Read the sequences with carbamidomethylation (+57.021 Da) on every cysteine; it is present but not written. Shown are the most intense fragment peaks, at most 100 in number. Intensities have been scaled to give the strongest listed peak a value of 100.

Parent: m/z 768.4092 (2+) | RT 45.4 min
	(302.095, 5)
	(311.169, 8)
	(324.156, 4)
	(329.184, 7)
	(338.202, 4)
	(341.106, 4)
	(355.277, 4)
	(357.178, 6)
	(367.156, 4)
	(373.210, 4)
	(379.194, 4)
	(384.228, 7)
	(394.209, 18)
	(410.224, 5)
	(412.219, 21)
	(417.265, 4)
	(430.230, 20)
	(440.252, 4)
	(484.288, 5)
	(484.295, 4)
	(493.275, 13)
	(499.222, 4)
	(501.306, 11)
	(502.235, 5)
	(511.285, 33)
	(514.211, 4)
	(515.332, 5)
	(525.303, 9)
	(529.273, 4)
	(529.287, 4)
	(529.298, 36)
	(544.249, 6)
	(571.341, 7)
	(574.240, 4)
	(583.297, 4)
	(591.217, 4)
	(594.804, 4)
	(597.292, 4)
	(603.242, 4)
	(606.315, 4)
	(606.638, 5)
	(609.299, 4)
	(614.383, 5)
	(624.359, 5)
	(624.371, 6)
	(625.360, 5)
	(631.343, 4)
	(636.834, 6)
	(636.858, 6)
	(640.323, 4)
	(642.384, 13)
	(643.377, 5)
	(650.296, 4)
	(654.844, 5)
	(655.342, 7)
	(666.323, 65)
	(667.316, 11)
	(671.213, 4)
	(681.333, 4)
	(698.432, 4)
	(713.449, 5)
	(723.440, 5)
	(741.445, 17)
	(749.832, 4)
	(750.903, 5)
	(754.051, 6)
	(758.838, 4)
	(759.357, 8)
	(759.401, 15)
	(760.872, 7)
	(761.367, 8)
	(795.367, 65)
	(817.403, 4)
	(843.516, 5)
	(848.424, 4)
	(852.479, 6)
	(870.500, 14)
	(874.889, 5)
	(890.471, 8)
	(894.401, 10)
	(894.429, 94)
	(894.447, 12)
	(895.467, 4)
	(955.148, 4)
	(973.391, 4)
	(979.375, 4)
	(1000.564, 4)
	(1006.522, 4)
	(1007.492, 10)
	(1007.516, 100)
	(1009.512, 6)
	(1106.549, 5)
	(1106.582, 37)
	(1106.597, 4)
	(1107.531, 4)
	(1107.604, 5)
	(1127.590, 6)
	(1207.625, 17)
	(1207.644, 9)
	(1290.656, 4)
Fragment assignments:
y5+: 609.299
y6+ +G: 666.323
y7+ +E: 795.367
y8+ +V: 894.429
y9+ +I: 1007.516
y10+ +V: 1106.582
y11+ +T: 1207.625
y12++ +T: 654.844
b4+: 329.184
b5+ +T: 430.230
b6+ +V: 529.298
b7+ +I: 642.384
b8+ +V: 741.445
b9+ +E: 870.500
b12+ +GAE: 1127.590
y12-H2O+: 1290.656
b4-H2O+: 311.169
b5-H2O+: 412.219
b6-H2O+: 511.285
b7-H2O+: 624.371
b8-H2O+: 723.440
b9-H2O+: 852.479
a6+: 501.306
a7+: 614.383
precursor-H2O++: 759.401
VEGA internal: 357.178
y12++ iso1: 655.342
Possible peptides:
* AGVTTVIVEGAEAYR 99%
Molecular formula: C67H110N18O23; Mass error: +3.1 ppm; Explained intensity: 61%; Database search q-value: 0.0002; Protein match: Dihydromethanophenazine:CoB--CoM heterodisulfide reductase subunit D (NEF87_000687, A0ABY6HLL8); Position in protein: 219-233; Taxon: Candidatus Lokiarchaeum; Observed mass: 1534.804 Da; Residues whose order the peaks leave open: A1-V3, A11-E12, A13-R15

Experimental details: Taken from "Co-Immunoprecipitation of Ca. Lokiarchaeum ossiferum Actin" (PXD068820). The sample derives from Candidatus Lokiarchaeum ossiferum. Conditions of this sample: material: formaldehyde-crosslinked cell lysate; treatment: IgG beads (control); extract: immunoprecipitation, on-bead digest. The sample was digested using trypsin. Instrument: timsTOF HT.